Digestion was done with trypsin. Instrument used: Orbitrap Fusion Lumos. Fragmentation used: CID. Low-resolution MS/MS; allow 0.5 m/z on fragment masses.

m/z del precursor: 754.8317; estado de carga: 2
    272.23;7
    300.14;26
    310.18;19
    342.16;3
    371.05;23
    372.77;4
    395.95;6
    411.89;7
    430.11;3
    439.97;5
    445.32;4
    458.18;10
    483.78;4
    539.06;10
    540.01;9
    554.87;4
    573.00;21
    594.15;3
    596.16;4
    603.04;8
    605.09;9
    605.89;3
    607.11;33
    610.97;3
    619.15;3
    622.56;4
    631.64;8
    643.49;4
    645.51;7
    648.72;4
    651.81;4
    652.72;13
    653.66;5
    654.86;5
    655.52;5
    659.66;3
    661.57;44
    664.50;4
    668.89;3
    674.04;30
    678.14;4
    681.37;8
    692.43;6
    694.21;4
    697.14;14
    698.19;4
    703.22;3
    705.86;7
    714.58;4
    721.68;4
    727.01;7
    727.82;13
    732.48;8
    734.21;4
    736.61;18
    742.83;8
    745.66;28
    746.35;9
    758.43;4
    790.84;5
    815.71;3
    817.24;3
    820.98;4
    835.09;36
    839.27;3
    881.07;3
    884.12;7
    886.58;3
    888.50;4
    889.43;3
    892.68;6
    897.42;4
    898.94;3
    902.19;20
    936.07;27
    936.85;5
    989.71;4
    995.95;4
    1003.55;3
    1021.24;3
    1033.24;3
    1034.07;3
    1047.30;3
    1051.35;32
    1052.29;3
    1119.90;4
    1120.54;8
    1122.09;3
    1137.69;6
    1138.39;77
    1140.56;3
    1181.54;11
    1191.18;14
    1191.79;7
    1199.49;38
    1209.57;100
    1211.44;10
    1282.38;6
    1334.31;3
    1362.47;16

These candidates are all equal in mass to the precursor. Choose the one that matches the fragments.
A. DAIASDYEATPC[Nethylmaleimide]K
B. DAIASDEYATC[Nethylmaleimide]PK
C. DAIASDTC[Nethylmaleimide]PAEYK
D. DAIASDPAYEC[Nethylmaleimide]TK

The answer is C.

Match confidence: 99%
Assigned peaks: 1209.57 y10 | 1138.39 y9 | 661.57 y11++ | 1199.49 b11 | 835.09 y6 | 607.11 y5 | 1051.35 y8 | 674.04 b7 | 745.66 prec-H2O++ | 300.14 b3 | 371.05 b4 | 573.00 b6 | 902.19 b8 | 310.18 y2 | 1362.47 b12 | 697.14 y12++ | 652.72 y11-H2O++ | 1181.54 b11-H2O | 458.18 b5 | 605.09 y10++ | 430.11 a5 | 817.24 y6-H2O